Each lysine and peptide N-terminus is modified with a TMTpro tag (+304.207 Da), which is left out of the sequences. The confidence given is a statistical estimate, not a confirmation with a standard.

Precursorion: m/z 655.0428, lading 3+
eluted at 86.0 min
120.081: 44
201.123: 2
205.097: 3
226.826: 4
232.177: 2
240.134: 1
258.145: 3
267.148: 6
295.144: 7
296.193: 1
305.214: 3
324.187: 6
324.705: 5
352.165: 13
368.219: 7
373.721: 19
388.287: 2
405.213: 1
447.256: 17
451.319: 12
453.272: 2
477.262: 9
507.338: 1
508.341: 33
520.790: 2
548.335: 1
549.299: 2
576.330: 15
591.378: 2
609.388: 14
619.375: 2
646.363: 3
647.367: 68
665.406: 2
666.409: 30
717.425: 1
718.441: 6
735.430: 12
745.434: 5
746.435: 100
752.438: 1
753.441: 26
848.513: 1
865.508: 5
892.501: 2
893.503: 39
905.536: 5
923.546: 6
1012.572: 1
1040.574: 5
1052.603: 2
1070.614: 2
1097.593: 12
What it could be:
#1 GDVAVFFGLSGTGK (confidence 99%)
Modified residues: only the fixed ones; Error: -0.3 ppm; Explained intensity: 88%; Bond coverage: 12 of 13; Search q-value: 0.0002; Observed mass: 1962.107 Da; Order not shown by the fragments: G1-D2
Annotated peaks: 120.081 [immonium F], 201.123 [int(LS)], 205.097 [int(FG)], 240.134 [int(GLS-H2O)], 258.145 [int(GLS)], 267.148 [int(FF-CO)], 295.144 [int(FF)], 296.193 [y3-H2O++], 305.214 [tag ion], 324.705 [y4-H2O++], 352.165 [int(FFG)], 368.219 [y5-H2O++], 405.213 [int(FGLS)], 451.319 [y1], 453.272 [y7-H2O++], 477.262 [b2], 508.341 [y2], 548.335 [a3], 576.330 [b3], 591.378 [y3-H2O], 609.388 [y3], 619.375 [a4], 647.367 [b4], 666.409 [y4], 718.441 [a5], 735.430 [y5-H2O], 746.435 [b5], 753.441 [y5], 848.513 [y6-H2O], 865.508 [a6], 893.503 [b6], 905.536 [y7-H2O], 923.546 [y7], 1012.572 [a7], 1040.574 [b7], 1052.603 [y8-H2O], 1070.614 [y8], 1097.593 [b8]

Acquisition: Cleaved with trypsin. MS/MS acquired on Orbitrap Fusion Lumos.